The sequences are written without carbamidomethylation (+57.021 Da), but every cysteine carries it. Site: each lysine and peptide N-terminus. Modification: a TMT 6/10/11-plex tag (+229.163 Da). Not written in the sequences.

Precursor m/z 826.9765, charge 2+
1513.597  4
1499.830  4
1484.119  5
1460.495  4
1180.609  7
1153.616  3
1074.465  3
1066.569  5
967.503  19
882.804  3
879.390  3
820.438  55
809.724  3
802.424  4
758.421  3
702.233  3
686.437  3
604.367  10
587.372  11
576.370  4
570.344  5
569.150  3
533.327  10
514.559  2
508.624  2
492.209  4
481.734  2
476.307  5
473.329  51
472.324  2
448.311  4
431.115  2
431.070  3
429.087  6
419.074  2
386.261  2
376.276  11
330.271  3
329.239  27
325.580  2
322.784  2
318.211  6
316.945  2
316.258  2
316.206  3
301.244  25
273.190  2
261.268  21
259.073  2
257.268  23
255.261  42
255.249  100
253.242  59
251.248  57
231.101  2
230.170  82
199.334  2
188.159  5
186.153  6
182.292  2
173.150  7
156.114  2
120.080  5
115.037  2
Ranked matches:
1. VFGATDFVNPK - 0.99
PTMs: only the fixed ones; Monoisotopic mass: 1651.9339 Da; Precursor mass error: +2.7 ppm; Share of listed intensity explained: 45%; Cleavages seen: 9 of 10; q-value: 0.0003; Source protein: Alcohol dehydrogenase 1-like (A0A3Q2GMK4); Protein positions: 236-246; Species: Cyprinodon variegatus; Neutral mass: 1651.938 Da
What each peak is: 230.170: cleaved tag | 820.438: b6+ | 473.329: y2+ | 329.239: b1+ | 301.244: a1+ | 967.503: b7+ | 587.372: y3+ | 376.276: y1+ | 533.327: b3+ | 604.367: b4+ | 1180.609: b9+ | 570.344: y3-NH3+ | 120.080: imm. F | 476.307: b2+ | 1066.569: b8+ | 576.370: a4+ | 448.311: a2+ | 802.424: b6-H2O+ | 686.437: y4+

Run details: The sample was prepared from Cyprinodon variegatus. Sample conditions: run type: fraction series; material: liver; sex: male; TMT mix: 5 ethinyl estradiol 100 ng/L pools and 5 solvent control (DMSO) pools; time: 7 days exposure. Digested with trypsin. Instrument for these spectra: LTQ Orbitrap Elite.